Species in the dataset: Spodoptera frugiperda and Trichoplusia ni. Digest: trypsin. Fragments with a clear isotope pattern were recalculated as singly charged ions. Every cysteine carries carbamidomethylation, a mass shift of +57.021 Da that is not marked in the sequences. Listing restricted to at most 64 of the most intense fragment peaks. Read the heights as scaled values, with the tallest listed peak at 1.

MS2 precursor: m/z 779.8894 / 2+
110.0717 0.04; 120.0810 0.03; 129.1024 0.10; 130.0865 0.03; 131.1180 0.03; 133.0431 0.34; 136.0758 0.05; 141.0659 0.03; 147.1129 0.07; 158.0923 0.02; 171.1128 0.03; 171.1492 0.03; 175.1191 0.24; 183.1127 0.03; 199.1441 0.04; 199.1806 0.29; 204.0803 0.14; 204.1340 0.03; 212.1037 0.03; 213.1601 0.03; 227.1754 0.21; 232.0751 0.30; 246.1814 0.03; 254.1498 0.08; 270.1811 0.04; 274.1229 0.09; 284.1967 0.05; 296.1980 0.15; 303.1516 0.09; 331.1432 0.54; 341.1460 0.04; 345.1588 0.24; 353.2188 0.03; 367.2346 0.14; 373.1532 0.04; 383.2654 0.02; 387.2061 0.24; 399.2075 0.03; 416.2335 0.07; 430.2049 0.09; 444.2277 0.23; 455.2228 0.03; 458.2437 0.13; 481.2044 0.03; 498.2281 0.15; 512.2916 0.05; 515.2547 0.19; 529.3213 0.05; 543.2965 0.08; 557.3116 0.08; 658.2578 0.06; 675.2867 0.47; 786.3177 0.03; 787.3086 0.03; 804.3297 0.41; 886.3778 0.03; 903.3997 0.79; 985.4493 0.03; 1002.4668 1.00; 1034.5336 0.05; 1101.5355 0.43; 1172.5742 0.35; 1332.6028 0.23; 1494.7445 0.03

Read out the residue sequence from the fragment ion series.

The precursor sits at m/z 779.8894 with charge 2+, so the neutral mass is 1557.764 Da.

y series, C-terminal end first, starting from the mass of water plus a proton (19.018):
y1 175.1191: +156.1013 = R
y? 515.2547: +340.1356 = a gap of unknown composition
y? 675.2867: +160.0320 = C(+57.02)
y? 804.3297: +129.0430 = E
y? 903.3997: +99.0700 = V
y? 1002.4668: +99.0671 = V
y? 1101.5355: +99.0687 = V
y? 1172.5742: +71.0387 = A
y? 1332.6028: +160.0286 = C(+57.02)
The whole peptide (MH+) lies 226.17 above the last y ion, matching tentatively L/I + L/I

b fragments, read from the N-terminus, starting with one proton (1.007):
b2 227.1754: +226.1681 = tentatively L/I + L/I
b3 387.2061: +160.0307 = C(+57.02)
b4 458.2437: +71.0376 = A
b5 557.3116: +99.0679 = V

These singly charged ions give only part of the sequence: [226.1681]CAVVVEC[340.1356]R.

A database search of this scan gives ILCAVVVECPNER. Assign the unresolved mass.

- IL: calculated 226.168, observed 226.1681
- PNE: calculated 340.138, observed 340.1356
Peptide mass: 1557.764 Da (calculated).

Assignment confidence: 99%
Fragment ions:
* 133.0431 = immonium C(cam)
* 158.0923 = y1-NH3+
* 171.1128 = int AV
* 171.1492 = int VV-CO
* 175.1191 = y1+
* 199.1441 = int VV
* 199.1806 = a2+
* 204.0803 = int CA-CO
* 212.1037 = int PN
* 227.1754 = b2+
* 232.0751 = int CA
* 270.1811 = int AVV
* 274.1229 = int LC
* 331.1432 = int CAV
* 341.1460 = int PNE
* 345.1588 = int LCA
* 387.2061 = b3+
* 444.2277 = int LCAV
* 458.2437 = b4+
* 498.2281 = y4-NH3+
* 515.2547 = y4+
* 557.3116 = b5+
* 658.2578 = y5-NH3+
* 675.2867 = y5+
* 786.3177 = y6-H2O+
* 787.3086 = y6-NH3+
* 804.3297 = y6+
* 886.3778 = y7-NH3+
* 903.3997 = y7+
* 985.4493 = y8-NH3+
* 1002.4668 = y8+
* 1101.5355 = y9+
* 1172.5742 = y10+
* 1332.6028 = y11+